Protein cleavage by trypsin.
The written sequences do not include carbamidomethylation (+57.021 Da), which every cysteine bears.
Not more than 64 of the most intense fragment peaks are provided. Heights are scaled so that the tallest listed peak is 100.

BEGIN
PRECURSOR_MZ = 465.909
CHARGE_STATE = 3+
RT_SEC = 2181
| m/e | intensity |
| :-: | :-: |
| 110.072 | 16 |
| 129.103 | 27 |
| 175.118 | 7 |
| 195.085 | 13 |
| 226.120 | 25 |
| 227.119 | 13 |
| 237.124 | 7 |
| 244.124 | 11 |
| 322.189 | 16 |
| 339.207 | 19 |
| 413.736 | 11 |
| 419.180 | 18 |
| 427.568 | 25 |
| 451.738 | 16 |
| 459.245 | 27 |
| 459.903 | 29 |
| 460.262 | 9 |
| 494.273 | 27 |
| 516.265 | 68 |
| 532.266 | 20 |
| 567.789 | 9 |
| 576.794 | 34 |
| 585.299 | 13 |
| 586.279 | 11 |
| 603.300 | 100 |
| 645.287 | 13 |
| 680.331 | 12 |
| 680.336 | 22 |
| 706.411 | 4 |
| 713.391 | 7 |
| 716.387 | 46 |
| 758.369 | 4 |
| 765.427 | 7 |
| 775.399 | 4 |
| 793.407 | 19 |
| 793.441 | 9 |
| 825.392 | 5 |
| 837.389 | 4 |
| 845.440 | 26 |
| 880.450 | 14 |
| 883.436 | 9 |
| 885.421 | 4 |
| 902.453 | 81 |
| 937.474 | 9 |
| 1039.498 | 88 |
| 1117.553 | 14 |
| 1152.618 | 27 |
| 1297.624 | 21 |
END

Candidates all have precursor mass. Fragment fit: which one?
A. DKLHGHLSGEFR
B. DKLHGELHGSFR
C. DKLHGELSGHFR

The peptide is DKLHGELSGHFR (C). Matching b and y ions: 8 for A, 11 for B and 15 for C.

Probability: 99%
Matched peaks: 603.300 is y5, 1039.498 is y9, 902.453 is y8, 516.265 is y4, 716.387 is y6, 576.794 is y10++, 459.903 is precursor-H2O+++, 459.245 is y3, 494.273 is b4, 845.440 is y7, 226.120 is b2-H2O, 427.568 is y11+++, 680.336 is b6, 339.207 is b3-H2O, 793.407 is b7, 110.072 is immonium H, 322.189 is y2, 880.450 is b8, 585.299 is y5-H2O, 586.279 is y5-NH3, 567.789 is y10-H2O++, 937.474 is b9, 175.118 is y1, 765.427 is a7, 775.399 is b7-H2O, 885.421 is y8-NH3